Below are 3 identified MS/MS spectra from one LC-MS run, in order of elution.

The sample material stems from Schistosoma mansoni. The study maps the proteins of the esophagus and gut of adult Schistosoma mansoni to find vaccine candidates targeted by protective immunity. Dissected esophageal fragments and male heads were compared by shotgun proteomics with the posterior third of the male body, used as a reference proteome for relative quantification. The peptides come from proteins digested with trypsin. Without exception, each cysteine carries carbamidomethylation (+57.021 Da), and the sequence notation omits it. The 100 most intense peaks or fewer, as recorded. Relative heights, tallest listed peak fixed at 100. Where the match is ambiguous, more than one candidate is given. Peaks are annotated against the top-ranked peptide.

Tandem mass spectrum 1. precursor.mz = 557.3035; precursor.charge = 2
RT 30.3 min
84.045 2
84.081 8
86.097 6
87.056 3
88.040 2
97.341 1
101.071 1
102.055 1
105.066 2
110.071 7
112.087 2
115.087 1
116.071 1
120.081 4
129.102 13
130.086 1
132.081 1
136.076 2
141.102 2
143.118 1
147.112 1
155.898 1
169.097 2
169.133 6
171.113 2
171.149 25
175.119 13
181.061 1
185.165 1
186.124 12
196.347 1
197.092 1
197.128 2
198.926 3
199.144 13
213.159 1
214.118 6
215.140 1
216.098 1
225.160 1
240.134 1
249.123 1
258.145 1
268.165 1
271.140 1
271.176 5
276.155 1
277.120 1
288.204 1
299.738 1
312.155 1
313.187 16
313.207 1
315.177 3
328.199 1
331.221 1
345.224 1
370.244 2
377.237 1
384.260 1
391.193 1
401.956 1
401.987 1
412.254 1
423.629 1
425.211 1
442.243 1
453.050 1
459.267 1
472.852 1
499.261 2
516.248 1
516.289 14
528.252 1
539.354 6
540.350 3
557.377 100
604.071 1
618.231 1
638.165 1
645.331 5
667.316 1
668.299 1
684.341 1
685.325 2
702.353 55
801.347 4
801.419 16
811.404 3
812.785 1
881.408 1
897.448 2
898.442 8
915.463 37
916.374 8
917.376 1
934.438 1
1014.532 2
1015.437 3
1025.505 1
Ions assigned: 175.119 = y_1, 288.204 = y_2, 345.224 = y_3, 459.267 = y_4, 516.289 = y_5, 645.331 = y_6, 702.353 = y_7, 801.419 = y_8, 915.463 = y_9, 1014.532 = y_10, 199.144 = b_2, 313.187 = b_3, 412.254 = b_4, 271.176 = y_2-NH3, 328.199 = y_3-NH3, 442.243 = y_4-NH3, 499.261 = y_5-NH3, 684.341 = y_7-H2O, 685.325 = y_7-NH3, 897.448 = y_9-H2O, 898.442 = y_9-NH3, 171.149 = a_2, 384.260 = a_4, 143.118 = internal GL-CO, 171.113 = internal GL, 186.124 = internal VN-CO, 214.118 = internal VN, 271.140 = internal NVG, 84.045 = Imm-E-H2O, 86.097 = Imm-L/I, 87.056 = Imm-N, 102.055 = Imm-E, 112.087 = Imm-R-NH3
Top candidate: VVNVGEGNGLR, probability 0.99
Modified residues: none
Formula: C46H80N16O16
Backbone bonds with an ion: 10 of 10
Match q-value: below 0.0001
Residues the ladder does not order: none

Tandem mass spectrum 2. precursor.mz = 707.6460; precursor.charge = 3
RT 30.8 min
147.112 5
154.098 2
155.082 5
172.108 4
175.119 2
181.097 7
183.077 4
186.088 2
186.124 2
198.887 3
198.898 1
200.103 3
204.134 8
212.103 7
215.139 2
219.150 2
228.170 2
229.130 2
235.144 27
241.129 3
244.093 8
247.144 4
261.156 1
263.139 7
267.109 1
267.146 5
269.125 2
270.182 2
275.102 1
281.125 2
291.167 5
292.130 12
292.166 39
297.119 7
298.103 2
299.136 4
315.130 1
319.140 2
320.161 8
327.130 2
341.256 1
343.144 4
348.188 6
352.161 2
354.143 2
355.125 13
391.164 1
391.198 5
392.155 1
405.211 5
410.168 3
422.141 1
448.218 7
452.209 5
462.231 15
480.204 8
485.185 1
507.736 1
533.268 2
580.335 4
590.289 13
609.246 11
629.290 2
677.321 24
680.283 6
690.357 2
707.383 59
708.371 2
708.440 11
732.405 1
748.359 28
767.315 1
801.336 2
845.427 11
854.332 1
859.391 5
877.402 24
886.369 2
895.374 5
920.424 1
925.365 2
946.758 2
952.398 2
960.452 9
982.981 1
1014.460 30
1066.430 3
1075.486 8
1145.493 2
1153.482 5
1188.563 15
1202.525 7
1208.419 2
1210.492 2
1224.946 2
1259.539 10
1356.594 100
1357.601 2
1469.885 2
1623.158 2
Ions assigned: 147.112 = y_1, 204.134 = y_2, 291.167 = y_3, 348.188 = y_4, 405.211 = y_5, 533.268 = y_7, 263.139 = b_2, 391.198 = b_3, 462.231 = b_4, 186.124 = y_2-H2O, 235.144 = a_2
Top candidate: VYQAGGMPGGMHEASDAGGGSGK, probability 0.90
Modified residues: none
Formula: C86H133N27O32S2
Backbone bonds with an ion: 9 of 22
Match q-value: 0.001
Protein's organism: Schistosoma mansoni
Residues the ladder does not order: V1-Y2, G5-D16, A17-G18

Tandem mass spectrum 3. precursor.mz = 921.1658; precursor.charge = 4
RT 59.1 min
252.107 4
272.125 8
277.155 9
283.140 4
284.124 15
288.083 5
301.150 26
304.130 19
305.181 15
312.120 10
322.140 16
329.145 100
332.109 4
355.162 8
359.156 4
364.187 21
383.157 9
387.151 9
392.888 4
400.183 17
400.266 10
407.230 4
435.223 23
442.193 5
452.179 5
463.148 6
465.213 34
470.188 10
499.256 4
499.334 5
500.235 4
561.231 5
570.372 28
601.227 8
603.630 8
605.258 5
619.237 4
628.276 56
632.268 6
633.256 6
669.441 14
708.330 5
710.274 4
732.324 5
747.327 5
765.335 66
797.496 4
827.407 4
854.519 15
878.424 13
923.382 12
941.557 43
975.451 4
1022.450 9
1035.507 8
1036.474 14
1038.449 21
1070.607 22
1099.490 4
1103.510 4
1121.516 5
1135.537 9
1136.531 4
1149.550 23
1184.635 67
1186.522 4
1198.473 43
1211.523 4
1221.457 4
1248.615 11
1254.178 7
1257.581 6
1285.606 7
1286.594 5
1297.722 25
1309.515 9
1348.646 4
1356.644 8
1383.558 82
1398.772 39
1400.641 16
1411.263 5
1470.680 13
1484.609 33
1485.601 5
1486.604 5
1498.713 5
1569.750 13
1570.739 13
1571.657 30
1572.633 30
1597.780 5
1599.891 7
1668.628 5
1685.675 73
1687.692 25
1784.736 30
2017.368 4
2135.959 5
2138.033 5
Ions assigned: 305.181 = y_3, 465.213 = y_4, 628.276 = y_5, 765.335 = y_6, 878.424 = y_7, 1038.449 = y_8, 1198.473 = y_9, 1383.558 = y_11, 1484.609 = y_12, 1685.675 = y_14, 1784.736 = y_15, 329.145 = b_3, 400.183 = b_4, 1470.680 = b_13, 747.327 = y_6-H2O, 1309.515 = y_10-NH3, 312.120 = b_3-NH3, 383.157 = b_4-NH3, 470.188 = b_5-NH3, 632.268 = b_6-H2O, 633.256 = b_6-NH3, 301.150 = a_3, 277.155 = internal YL, 304.130 = internal ASY-H2O, 322.140 = internal ASY, 364.187 = internal SYL, 387.151 = internal EQE, 435.223 = internal ASYL, 500.235 = internal IEQE, 1485.601 = y_12+i, 1486.604 = y_12+2i
Top candidate: DNVASYLIEQEHADVNVVNSTGQCCLHYCASK, probability 0.98
Modified residues: only the fixed ones
Formula: C153H237N45O55S3
Backbone bonds with an ion: 14 of 31
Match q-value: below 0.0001
Residues the ladder does not order: D1-V3, S5-A13, D14-V17, N19-S20, G22-Q23, A30-K32
Looks chimeric with: MTDDGVLMLEAPVKVDQNQSLTLNESGQVAVRPK, charge 4, m/z 921.47; its peaks: 400.266 = y_3, 463.148 = b_4, 499.334 = y_4, 570.372 = y_5, 619.237 = b_6, 669.441 = y_6, 732.324 = b_7, 797.496 = y_7, 854.519 = y_8, 941.557 = y_9, 1184.635 = y_11, 1297.722 = y_12, 1398.772 = y_13